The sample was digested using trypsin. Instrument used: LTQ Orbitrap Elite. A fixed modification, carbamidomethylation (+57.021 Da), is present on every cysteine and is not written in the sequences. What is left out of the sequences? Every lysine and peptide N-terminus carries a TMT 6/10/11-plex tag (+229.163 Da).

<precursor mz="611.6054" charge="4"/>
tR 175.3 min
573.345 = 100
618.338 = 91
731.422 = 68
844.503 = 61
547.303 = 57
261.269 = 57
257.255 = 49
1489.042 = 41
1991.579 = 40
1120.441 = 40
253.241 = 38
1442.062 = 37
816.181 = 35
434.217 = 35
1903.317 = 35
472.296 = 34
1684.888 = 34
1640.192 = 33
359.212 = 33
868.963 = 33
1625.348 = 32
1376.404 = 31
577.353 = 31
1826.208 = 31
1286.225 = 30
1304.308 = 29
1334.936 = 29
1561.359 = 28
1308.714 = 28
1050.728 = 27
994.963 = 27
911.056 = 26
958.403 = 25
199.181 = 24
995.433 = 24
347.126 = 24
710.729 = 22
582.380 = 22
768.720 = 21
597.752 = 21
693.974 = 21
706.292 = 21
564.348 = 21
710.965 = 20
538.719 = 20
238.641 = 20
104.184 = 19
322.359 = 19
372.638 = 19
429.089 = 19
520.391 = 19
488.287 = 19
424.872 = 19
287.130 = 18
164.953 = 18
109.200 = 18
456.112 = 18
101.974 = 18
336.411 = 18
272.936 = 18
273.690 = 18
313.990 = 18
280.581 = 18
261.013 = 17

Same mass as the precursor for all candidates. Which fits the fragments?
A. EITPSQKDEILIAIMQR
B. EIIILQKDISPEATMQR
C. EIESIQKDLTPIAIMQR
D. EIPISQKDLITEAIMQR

Candidate A, EITPSQKDEILIAIMQR. Compare the matched b and y ions: 8 for A, 3 for B, 6 for C and 5 for D.

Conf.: confident, 99%
Ions assigned: y3 at 434.217, y4 at 547.303, y5 at 618.338, y6 at 731.422, y7 at 844.503, b1 at 359.212, b2 at 472.296, b3 at 573.345